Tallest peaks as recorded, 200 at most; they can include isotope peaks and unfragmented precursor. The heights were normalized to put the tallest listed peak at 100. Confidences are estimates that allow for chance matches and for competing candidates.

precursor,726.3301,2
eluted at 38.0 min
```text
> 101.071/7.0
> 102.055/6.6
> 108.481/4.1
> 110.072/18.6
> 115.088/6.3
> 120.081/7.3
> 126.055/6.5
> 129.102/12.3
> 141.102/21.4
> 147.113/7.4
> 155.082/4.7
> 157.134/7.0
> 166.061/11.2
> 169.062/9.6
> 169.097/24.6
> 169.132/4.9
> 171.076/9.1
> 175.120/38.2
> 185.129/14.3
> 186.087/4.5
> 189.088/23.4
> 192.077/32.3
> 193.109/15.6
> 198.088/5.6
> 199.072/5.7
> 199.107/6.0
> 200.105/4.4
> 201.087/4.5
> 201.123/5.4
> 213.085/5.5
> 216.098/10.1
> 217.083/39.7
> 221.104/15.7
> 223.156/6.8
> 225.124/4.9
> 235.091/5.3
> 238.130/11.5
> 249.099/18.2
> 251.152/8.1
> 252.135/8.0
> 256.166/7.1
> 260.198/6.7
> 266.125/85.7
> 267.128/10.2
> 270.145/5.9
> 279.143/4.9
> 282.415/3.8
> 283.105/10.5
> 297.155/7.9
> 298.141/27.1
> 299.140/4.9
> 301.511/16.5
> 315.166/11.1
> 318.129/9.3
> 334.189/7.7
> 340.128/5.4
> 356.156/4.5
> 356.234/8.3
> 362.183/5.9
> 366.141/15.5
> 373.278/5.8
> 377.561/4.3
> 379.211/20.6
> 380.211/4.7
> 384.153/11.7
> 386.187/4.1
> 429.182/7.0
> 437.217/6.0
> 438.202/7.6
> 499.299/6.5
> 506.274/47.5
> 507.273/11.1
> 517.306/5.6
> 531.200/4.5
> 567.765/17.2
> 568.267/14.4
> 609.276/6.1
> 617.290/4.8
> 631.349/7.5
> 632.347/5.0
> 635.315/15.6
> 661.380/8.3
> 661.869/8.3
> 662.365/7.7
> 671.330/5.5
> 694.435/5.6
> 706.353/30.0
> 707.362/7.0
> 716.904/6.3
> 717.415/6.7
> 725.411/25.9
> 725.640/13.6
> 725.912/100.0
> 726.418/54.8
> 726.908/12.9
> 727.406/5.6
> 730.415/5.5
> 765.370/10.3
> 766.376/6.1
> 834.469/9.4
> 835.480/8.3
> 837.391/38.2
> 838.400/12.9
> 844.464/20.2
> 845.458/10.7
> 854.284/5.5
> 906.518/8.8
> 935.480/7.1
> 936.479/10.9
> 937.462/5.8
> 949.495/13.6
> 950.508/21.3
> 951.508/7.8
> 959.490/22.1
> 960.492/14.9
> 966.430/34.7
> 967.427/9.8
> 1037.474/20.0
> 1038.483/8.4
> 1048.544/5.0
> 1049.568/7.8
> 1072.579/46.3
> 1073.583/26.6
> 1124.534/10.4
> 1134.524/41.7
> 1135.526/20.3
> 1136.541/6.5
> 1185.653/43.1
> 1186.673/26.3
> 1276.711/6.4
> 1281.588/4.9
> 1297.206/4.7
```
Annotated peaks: [(102.06, "Imm-E"), (120.08, "Imm-F"), (175.12, "y1"), (189.09, "a2"), (199.07, "b2-H2O"), (217.08, "b2"), (252.14, "TPA-H2O internal"), (270.15, "TPA internal"), (298.14, "PAE internal"), (318.13, "b3"), (429.18, "PAEM internal"), (506.27, "y4"), (507.27, "y4 iso1"), (567.77, "y10(2+)"), (568.27, "y10(2+) iso1"), (609.28, "y11-H2O(2+)"), (635.32, "y5"), (706.35, "y6"), (707.36, "y6 iso1"), (837.39, "y7"), (838.40, "y7 iso1"), (966.43, "y8"), (967.43, "y8 iso1"), (1037.47, "y9"), (1038.48, "y9 iso1"), (1134.52, "y10"), (1135.53, "y10 iso1")]
Candidate sequences:
  SETPAEMAEPSFR	99%
Modifications: none; Elemental formula: C61H94N16O23S; Calculated monoisotopic mass: 1450.6398 Da; Precursor mass error: +4.0 ppm; Bonds covered: 9 of 12; Organism: Streptomyces peucetius; Neutral mass: 1450.646 Da; Order taken from the database: S1-E2, P10-F12

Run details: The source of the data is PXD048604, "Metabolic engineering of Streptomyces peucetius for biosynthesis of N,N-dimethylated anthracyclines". In terms of species, the sample is from Streptomyces peucetius subsp. caesius. Proteins were proteolysed with trypsin. The measurements used Q Exactive HF as the mass spectrometer and HCD for fragmentation.